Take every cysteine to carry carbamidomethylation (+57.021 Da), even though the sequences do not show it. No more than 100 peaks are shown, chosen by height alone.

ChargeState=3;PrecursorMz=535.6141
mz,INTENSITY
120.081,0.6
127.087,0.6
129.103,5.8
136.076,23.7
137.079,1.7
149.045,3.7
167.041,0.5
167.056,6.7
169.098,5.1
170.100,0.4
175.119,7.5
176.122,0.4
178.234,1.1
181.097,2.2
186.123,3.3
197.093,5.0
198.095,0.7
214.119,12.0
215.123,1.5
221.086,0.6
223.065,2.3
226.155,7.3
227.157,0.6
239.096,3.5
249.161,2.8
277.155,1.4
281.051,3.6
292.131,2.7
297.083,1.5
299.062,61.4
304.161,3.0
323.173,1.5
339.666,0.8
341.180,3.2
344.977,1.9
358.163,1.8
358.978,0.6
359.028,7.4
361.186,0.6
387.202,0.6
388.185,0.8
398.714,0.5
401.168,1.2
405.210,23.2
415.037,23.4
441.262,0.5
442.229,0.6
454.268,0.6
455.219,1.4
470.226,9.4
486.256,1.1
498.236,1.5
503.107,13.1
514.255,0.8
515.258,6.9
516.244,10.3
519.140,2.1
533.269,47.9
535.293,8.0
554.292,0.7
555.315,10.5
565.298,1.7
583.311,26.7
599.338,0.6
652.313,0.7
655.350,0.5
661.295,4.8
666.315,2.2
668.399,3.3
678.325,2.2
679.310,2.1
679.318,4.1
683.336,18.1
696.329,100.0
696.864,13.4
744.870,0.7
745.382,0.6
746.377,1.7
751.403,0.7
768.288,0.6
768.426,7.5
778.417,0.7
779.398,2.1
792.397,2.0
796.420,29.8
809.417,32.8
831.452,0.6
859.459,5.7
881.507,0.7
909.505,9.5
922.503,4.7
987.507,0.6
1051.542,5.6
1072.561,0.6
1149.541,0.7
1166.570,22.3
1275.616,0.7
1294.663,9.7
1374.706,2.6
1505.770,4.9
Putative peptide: VNPKDEILYQTER 99%
Modifications: none
Formula: C70H113N19O24
Protein match: Malectin-B (LOC113506174, A0A7E5WVG6)
Species: Trichoplusia ni
Neutral mass: 1603.820 Da
Order not fixed by the main ion series: none
Peak identities: 696.329 = y5; 533.269 = y4; 809.417 = y6; 796.420 = b7; 583.311 = int. PKDEI; 136.076 = imm(Y); 405.210 = y3; 1166.570 = y9; 683.336 = b6; 214.119 = b2; 516.244 = y4-NH3; 1294.663 = y10; 909.505 = b8; 470.226 = int. PKDE; 175.119 = y1; 768.426 = a7; 226.155 = int. PK; 515.258 = y4-H2O; 1051.542 = y8; 197.093 = b2-NH3; 1505.770 = y12; 922.503 = y7; 186.123 = a2; 341.180 = int. PKD; 304.161 = y2; 249.161 = int. LY-CO; 292.131 = int. YQ; 666.315 = b6-NH3; 678.325 = y5-H2O; 679.310 = y5-NH3; 779.398 = b7-NH3; 792.397 = y6-NH3; 358.163 = int. DEI; 137.079 = imm(Y) 13C; 215.123 = b2 13C; 277.155 = int. LY; 486.256 = int. KDEI; 339.666 = y5-H2O(2+); 388.185 = y3-NH3; 881.507 = a8; 744.870 = y12-NH3(2+); 554.292 = b5; 778.417 = b7-H2O; 198.095 = b2-NH3 13C; 1149.541 = y9-NH3; 1072.561 = b9; 227.157 = int. PK 13C; 387.202 = y3-H2O; 398.714 = b7(2+); 176.122 = y1 13C

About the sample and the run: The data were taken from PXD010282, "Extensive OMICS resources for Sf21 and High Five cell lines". Organisms in this study: Spodoptera frugiperda and Trichoplusia ni. Digestion of the proteins employed trypsin. Multiply charged fragments may be listed at their singly charged m/z, since the data were charge-deconvoluted.